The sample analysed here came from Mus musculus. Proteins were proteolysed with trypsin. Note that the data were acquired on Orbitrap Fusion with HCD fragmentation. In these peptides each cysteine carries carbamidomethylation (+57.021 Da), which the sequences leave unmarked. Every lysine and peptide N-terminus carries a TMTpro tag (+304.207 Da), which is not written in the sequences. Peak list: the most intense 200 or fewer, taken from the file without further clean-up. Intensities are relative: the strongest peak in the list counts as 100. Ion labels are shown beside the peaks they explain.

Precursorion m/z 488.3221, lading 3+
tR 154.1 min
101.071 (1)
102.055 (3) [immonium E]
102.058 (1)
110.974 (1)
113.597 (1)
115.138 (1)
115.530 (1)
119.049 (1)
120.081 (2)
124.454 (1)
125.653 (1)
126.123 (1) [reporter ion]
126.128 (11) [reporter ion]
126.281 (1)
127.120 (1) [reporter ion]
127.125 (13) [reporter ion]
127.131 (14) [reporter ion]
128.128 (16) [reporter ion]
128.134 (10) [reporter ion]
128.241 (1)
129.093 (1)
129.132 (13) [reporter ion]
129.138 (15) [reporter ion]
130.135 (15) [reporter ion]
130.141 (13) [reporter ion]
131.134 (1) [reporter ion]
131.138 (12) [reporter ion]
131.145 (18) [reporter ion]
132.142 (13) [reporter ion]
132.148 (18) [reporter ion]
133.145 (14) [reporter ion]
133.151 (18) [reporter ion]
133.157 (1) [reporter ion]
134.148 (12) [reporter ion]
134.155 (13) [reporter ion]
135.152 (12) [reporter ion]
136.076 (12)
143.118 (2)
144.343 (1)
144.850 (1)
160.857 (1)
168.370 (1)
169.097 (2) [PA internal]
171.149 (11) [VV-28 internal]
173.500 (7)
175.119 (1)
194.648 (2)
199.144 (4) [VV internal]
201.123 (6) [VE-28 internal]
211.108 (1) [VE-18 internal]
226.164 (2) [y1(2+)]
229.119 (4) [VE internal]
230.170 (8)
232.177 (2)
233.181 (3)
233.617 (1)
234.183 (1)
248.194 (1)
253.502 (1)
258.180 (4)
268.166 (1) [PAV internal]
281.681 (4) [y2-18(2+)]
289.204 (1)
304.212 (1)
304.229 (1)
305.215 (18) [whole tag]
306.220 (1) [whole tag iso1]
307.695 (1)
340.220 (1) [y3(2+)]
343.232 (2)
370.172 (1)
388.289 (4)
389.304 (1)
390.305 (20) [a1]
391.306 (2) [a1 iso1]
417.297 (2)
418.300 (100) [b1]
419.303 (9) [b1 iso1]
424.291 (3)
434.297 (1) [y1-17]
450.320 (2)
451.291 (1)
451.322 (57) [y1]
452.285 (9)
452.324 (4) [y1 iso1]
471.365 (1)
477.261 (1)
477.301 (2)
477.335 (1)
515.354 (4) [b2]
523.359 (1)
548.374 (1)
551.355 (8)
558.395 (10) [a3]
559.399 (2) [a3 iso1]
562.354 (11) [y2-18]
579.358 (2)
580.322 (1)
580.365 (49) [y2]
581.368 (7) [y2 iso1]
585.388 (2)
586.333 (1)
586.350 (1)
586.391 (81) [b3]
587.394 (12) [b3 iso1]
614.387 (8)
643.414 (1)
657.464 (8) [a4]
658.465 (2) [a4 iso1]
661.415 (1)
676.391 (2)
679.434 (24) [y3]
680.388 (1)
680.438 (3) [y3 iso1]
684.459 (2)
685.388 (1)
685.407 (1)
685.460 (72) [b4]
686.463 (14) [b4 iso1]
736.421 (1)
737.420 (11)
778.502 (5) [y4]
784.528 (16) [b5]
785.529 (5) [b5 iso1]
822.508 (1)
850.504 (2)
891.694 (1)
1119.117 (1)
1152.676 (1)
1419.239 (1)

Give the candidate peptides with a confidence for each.
IPAVVVEK
Confidence: 99%

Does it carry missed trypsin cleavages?
Count: 0.